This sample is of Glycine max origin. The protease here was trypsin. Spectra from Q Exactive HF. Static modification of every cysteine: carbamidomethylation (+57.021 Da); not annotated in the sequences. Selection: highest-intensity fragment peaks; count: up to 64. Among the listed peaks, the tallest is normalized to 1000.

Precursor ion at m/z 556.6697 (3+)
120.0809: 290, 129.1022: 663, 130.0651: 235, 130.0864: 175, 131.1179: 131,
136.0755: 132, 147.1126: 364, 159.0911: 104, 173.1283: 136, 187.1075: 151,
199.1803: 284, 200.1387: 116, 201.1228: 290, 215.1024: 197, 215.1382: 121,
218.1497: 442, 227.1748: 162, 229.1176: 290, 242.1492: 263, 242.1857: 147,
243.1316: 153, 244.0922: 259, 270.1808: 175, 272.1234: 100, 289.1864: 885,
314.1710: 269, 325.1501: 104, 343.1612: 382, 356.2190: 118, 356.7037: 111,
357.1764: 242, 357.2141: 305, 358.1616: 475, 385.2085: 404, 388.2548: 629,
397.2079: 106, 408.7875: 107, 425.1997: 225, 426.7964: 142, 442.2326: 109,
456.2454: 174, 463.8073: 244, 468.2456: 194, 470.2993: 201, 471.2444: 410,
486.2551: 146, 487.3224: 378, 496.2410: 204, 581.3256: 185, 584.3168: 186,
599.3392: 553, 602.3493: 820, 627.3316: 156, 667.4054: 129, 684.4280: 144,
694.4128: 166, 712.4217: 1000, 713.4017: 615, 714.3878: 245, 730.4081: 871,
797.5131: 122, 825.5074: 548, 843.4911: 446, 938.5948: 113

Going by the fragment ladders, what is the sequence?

Neutral mass 1666.987 Da (precursor m/z 556.6697, 3+).

We read the y series from the C-terminus, starting from water plus a proton (19.018):
y1 147.1126: +128.0948 = K
y2 218.1497: +71.0371 = A
y3 289.1864: +71.0367 = A
y4 388.2548: +99.0684 = V
y5 487.3224: +99.0676 = V
y6 602.3493: +115.0269 = D
y7 730.4081: +128.0588 = Q
y8 843.4911: +113.0830 = L/I
Interval from the last y ion to the full peptide (MH+): 824.50 = a stretch of undetermined residues

Reading from the N-terminal end, the b series starts at a proton (1.007):
b2 242.1857: +241.1784 = a gap consistent with K + L/I
b3 357.2141: +115.0284 = D
b4 470.2993: +113.0852 = L/I
b5 599.3392: +129.0399 = E
b6 712.4217: +113.0825 = L/I
b7 825.5074: +113.0857 = L/I
b8 938.5948: +113.0874 = L/I

Reading, N- to C-terminus: (241.1784 Da)DLELLLQDVVAAK (unresolved stretches are given as masses). I and L are not distinguished.

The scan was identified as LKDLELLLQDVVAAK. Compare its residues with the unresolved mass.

Gap 241.1784 -> LK (241.179)
Total: 1666.987 Da calculated, 1666.987 Da from the precursor.

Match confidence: 99%
Peak identities: 147.1126 is y1, 218.1497 is y2, 289.1864 is y3, 388.2548 is y4, 487.3224 is y5, 602.3493 is y6, 730.4081 is y7, 843.4911 is y8, 242.1857 is b2, 357.2141 is b3, 470.2993 is b4, 599.3392 is b5, 712.4217 is b6, 825.5074 is b7, 938.5948 is b8, 129.1022 is y1-H2O, 130.0864 is y1-NH3, 200.1387 is y2-H2O, 201.1228 is y2-NH3, 356.7037 is y7-H2O++, 581.3256 is b5-H2O, 694.4128 is b6-H2O, 684.4280 is a6, 797.5131 is a7, 187.1075 is internal DV-CO, 199.1803 is internal LL-CO, 215.1024 is internal DV, 215.1382 is internal LE-CO, 227.1748 is internal LL, 229.1176 is internal DL, 242.1492 is internal LQ, 243.1316 is internal LE, 244.0922 is internal QD, 270.1808 is internal VVA, 314.1710 is internal DVV, 343.1612 is internal QDV, 356.2190 is internal LEL, 357.1764 is internal LQD, 358.1616 is internal DLE, 385.2085 is internal DVVA, 456.2454 is internal LQDV, 471.2444 is internal DLEL, 486.2551 is internal KDLE